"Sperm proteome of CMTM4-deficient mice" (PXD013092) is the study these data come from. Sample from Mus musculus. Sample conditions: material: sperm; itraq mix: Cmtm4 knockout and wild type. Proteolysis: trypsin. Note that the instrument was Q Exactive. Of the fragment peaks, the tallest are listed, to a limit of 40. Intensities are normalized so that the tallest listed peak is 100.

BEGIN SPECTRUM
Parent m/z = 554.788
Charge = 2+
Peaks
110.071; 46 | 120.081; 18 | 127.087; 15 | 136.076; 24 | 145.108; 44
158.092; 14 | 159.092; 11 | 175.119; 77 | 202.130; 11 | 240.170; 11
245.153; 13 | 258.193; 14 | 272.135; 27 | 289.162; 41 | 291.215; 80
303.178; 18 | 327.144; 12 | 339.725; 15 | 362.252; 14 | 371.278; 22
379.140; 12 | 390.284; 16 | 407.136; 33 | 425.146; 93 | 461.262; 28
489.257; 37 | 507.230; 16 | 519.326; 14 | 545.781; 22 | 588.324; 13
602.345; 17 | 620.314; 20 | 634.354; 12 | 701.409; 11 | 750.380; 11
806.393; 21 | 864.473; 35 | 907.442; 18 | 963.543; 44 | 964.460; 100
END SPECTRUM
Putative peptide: (itraq4)-GTWIW(diox)NR
Reliability: 90%
Formula: C48[13C]3H73N14[15N]O13; Intensity explained: 38%; Bond coverage: 6 of 6; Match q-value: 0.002; From protein: Flavin-containing monooxygenase (Gm4846, B2RWH8); Protein positions: 218-224; Neutral mass: 1107.561 Da; Residues the ladder does not order: none
Explained peaks: cleaved tag = 145.108 | y1-NH3 = 158.092 | immonium W = 159.092 | y1 = 175.119 | b1 = 202.130 | y2-NH3 = 272.135 | y2 = 289.162 | b2 = 303.178 | a3 = 461.262 | b3 = 489.257 | y3 = 507.230 | precursor-H2O^2 = 545.781 | b4 = 602.345 | y4 = 620.314 | y5 = 806.393 | y6 = 907.442